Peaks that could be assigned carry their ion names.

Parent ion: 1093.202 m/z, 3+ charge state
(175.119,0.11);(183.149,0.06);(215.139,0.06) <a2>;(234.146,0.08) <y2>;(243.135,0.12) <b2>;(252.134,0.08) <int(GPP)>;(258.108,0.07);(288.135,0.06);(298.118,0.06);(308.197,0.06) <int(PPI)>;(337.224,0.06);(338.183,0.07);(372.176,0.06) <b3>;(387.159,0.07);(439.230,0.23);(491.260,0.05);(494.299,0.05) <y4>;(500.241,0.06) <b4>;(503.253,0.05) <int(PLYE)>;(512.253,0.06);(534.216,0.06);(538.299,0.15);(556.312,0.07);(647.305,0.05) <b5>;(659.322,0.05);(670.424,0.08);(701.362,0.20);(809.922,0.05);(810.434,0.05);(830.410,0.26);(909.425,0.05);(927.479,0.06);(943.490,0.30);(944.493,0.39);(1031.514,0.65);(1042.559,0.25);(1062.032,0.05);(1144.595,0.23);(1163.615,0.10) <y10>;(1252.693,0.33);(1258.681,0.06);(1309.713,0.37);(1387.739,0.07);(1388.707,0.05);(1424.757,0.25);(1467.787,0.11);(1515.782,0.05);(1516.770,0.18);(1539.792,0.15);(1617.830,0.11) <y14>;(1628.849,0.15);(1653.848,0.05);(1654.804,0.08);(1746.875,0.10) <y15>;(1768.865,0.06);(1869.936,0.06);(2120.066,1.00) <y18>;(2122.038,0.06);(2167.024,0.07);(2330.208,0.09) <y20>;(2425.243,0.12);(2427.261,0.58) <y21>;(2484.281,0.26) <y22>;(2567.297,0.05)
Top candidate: IEEQFM[Oxidation]GPPIPLYEPLEDGRNDNIFISK
ID confidence: 90%
Modified residues: oxidation on M6
Monoisotopic mass: 3276.6013 Da
Matched intensity: 32%
Bonds covered: 13 of 27
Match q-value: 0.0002
Protein: Rab GDP dissociation inhibitor (SMACR_01701, A0A8S9A132)

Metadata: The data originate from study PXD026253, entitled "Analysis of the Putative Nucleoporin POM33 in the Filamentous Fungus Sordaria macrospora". This sample is of Sordaria macrospora origin. Cleaved with trypsin. The measurements were made on Q Exactive HF. Fragment m/z values are singly charged equivalents where a charge could be assigned, and as recorded otherwise.